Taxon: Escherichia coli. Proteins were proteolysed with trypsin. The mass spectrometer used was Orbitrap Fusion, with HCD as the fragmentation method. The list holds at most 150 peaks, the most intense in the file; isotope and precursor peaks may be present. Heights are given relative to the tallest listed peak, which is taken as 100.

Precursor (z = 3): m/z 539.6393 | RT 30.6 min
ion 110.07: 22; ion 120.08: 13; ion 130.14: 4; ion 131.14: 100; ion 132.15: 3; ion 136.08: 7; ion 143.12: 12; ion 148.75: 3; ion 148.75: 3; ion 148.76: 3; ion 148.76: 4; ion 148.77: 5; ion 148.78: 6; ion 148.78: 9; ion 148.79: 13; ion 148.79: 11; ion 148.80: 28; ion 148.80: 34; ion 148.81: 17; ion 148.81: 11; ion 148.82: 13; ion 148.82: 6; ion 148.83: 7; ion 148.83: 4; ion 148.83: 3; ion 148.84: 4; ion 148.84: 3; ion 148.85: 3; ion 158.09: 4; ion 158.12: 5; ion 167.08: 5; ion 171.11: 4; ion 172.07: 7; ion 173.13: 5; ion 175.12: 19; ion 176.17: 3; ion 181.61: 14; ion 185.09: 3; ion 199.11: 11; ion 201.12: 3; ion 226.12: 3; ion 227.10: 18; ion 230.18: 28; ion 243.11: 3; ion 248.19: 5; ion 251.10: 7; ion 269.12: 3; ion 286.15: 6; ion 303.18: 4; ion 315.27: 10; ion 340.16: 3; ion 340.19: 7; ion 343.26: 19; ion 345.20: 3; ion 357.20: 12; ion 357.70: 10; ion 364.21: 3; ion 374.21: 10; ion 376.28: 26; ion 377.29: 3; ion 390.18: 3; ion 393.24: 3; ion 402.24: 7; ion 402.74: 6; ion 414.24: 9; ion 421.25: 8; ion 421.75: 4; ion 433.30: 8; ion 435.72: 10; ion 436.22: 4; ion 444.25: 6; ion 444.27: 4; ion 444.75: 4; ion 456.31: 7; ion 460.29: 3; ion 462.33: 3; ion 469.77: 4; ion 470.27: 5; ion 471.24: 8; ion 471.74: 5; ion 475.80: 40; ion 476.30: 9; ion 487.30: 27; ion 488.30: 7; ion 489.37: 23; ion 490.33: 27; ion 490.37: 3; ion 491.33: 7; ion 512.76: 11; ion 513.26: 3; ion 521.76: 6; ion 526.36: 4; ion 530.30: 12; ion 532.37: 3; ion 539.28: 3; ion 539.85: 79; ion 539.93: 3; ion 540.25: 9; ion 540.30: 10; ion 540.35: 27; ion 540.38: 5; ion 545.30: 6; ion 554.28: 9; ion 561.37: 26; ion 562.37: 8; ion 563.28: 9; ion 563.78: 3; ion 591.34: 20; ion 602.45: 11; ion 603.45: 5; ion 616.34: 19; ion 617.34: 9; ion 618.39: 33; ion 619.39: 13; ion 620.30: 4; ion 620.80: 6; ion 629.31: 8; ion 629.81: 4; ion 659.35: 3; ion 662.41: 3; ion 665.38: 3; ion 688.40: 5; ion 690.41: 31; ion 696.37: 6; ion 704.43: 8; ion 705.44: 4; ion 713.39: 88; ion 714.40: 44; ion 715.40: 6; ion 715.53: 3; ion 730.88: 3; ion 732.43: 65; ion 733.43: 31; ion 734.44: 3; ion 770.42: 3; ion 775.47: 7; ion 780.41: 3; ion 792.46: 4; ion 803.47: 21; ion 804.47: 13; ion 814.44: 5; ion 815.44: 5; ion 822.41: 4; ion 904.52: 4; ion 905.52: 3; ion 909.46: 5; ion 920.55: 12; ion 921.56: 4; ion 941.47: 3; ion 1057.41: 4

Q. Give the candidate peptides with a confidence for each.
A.
  (tmt)-LFAGNATPELAQR (0.99)

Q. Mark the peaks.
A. 120.08 -> imm. F, 130.14 -> reporter ion, 131.14 -> reporter ion, 132.15 -> reporter ion M+1, 158.09 -> y1-NH3, 175.12 -> y1, 243.11 -> internal AGN, 286.15 -> y2-NH3, 303.18 -> y2, 340.19 -> internal PEL, 357.20 -> y6(2+), 357.70 -> y6(2+) M+1, 374.21 -> y3, 390.18 -> internal FAGN, 470.27 -> y4-NH3, 487.30 -> y4, 488.30 -> y4 M+1, 539.28 -> internal PELAQ, 616.34 -> y5, 617.34 -> y5 M+1, 618.39 -> b4, 619.39 -> b4 M+1, 629.31 -> y12-NH3(2+), 629.81 -> y12-NH3(2+) M+1, 696.37 -> y6-NH3, 713.39 -> y6, 714.40 -> y6 M+1, 715.40 -> y6 M+2, 732.43 -> b5, 733.43 -> b5 M+1, 734.44 -> b5 M+2, 803.47 -> b6, 804.47 -> b6 M+1, 814.44 -> y7, 815.44 -> y7 M+1, 904.52 -> b7, 905.52 -> b7 M+1

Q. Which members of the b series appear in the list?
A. b4, b5, b6 and b7.